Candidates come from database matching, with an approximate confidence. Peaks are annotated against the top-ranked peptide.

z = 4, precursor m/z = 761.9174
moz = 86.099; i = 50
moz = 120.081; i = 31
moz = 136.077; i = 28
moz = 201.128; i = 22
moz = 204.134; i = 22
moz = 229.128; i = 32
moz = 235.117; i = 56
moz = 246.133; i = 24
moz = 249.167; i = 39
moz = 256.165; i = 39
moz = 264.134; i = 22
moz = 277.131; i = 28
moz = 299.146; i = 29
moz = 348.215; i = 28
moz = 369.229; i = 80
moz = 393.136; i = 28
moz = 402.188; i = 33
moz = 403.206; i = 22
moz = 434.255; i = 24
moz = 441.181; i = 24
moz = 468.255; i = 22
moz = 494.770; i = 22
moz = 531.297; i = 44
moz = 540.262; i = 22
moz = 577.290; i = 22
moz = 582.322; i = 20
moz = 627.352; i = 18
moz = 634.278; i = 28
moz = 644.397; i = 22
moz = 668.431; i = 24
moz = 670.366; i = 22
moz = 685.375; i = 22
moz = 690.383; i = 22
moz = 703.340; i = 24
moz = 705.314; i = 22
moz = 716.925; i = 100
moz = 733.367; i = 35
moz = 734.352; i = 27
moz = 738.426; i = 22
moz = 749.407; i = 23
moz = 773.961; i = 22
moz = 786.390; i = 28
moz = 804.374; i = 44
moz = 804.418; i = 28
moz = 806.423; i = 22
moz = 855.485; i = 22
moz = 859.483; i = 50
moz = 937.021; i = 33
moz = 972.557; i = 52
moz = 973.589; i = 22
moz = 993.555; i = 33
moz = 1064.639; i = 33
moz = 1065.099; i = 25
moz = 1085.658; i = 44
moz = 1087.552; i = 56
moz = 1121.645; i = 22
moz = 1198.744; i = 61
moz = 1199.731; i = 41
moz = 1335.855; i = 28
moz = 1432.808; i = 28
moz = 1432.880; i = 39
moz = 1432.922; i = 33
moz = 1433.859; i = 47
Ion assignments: 86.099 = immonium L/I; 136.077 = immonium Y; 393.136 = b3; 402.188 = internal-C(cam)LQ; 441.181 = internal-YYN; 531.297 = y4; 627.352 = y5-17; 634.278 = b5; 716.925 = y12(2+); 773.961 = y13(2+); 804.374 = b7; 855.485 = y14(2+); 859.483 = y7; 937.021 = y15(2+); 972.557 = y8; 993.555 = y16(2+); 1085.658 = y9; 1198.744 = y10
Best candidate: TMC(cam)LQVAIAALYYNPHLLLNTLENLR (confidence 0.90)
Formula: C137H222N36O38S2
Theoretical neutral mass: 3043.5987 Da
Backbone bonds with an ion: 13 of 25
Neutral mass: 3043.640 Da

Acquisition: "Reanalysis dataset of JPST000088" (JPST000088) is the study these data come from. The origin of the sample is Homo sapiens. enzyme=trypsin. Instrument | TripleTOF 5600.